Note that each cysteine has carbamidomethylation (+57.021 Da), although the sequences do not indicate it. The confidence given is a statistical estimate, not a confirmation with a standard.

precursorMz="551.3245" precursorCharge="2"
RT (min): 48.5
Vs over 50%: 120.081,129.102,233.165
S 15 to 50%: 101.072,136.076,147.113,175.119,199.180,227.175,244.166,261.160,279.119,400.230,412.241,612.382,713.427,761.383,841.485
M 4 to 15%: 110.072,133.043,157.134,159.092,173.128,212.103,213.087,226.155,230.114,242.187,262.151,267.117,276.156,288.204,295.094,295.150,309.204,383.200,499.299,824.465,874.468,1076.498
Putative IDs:
1. FLQTLVPQR	99%
Calculated monoisotopic mass: 1100.6342 Da; Matched intensity: 49%; Bond coverage: 6 of 8
Fragment annotation:
120.081 Imm-F
233.165 a2
713.427 y6
400.230 y3
841.485 y7
175.119 y1
612.382 y5
261.160 b2
412.241 y7-H2O(2+)
101.072 Imm-Q
499.299 y4
383.200 y3-NH3
824.465 y7-NH3
230.114 int. QT
212.103 int. QT-H2O

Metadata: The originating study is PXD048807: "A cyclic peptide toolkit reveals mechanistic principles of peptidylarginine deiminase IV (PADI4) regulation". Organism(s): Mus musculus. Experimental condition: strain: E14 mouse embryonic stem cells; material: cell lysate; genotype: stable expression of human PADI4; extract: cyclic peptide pull-down. Digestion enzyme: trypsin. Measured on Q Exactive (HCD).